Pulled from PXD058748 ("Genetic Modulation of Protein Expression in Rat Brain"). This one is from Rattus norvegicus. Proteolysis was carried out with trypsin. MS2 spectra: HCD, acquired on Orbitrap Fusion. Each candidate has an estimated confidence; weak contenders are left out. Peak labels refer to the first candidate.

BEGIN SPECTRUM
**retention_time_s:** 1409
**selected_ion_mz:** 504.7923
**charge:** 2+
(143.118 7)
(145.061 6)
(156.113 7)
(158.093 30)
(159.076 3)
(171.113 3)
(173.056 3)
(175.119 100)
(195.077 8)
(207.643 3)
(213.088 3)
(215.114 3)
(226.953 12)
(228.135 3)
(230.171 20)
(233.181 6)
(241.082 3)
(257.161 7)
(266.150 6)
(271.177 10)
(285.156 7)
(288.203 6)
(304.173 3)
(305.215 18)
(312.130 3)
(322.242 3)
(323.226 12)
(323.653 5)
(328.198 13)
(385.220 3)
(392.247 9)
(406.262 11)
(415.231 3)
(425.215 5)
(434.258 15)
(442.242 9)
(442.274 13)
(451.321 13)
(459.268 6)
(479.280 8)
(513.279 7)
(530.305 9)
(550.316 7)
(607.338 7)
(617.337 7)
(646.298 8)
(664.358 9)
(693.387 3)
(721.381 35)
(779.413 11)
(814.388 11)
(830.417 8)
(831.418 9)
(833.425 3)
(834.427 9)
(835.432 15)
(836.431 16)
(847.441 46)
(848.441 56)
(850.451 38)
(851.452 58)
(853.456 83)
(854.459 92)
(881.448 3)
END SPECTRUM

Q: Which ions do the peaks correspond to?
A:
y1 +R: 175.119
y2 +L: 288.203
y5 +GGG: 459.268
y6 +A: 530.305
y7 +S: 617.337
b1 +[TMTpro]-S: 392.247
b2 +S: 479.280
b3 +A: 550.316
b4 +G: 607.338
b5 +G: 664.358
b6 +G: 721.381
y1-NH3: 158.093
y2-NH3: 271.177
y3-NH3: 328.198
y4-NH3: 385.220
y5-NH3: 442.242
y6-NH3: 513.279
a6: 693.387
internal GGL: 228.135
internal GGGL: 285.156
intact tag: 305.215

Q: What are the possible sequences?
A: [TMTpro]-SSAGGGLR, confident

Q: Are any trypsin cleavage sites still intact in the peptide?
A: None.

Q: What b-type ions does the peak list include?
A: b1, b2, b3, b4, b5 and b6.

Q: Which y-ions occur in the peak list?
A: y1, y2, y5, y6 and y7.

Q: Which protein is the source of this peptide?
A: Probable proton-coupled zinc antiporter SLC30A3 (Slc30a3, Q6QIX3), residues 22 to 29.